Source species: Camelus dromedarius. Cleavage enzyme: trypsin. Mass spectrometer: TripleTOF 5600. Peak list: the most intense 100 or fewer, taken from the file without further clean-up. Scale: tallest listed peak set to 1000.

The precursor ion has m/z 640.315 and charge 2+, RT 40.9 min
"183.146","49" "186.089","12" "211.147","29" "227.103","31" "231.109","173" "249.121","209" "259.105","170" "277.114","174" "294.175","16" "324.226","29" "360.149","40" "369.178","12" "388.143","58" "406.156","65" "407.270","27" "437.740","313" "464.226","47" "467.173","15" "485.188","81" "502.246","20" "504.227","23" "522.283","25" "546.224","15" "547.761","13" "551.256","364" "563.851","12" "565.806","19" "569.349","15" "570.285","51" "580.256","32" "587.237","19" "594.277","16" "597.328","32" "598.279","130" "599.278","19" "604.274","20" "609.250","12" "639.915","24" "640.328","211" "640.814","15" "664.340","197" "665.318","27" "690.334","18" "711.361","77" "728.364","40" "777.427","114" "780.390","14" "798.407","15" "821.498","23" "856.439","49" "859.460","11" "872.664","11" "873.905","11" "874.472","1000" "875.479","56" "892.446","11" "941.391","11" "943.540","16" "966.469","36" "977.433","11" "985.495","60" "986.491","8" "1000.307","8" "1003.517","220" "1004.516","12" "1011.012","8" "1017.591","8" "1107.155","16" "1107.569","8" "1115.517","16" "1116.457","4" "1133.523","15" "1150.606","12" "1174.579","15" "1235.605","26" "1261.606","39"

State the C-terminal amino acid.
Residue: lysine (K).

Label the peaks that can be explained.
464.226 y(3) +WMK | 551.256 y(4) +S | 664.340 y(5) +L | 777.427 y(6) +L | 874.472 y(7) +P | 437.740 y(7)²⁺ | 1003.517 y(8) +E | 277.114 b(2) +EF | 406.156 b(3) +E | 1133.523 b(9) | 985.495 y(8)-H2O | 259.105 b(2)-H2O | 388.143 b(3)-H2O | 598.279 b(5)-H2O | 711.361 b(6)-H2O | 1115.517 b(9)-H2O | 249.121 a(2) | 227.103 int(EP) | 324.226 int(PLL) | 597.328 int(PLLSW) | 728.364 int(PLLSWM) | 599.278 b(5)-H2O isotope | 875.479 y(7) isotope | 986.491 y(8)-H2O isotope | 1004.516 y(8) isotope

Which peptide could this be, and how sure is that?
EFEPLLSWMK
Match probability: 99%
Could also be: -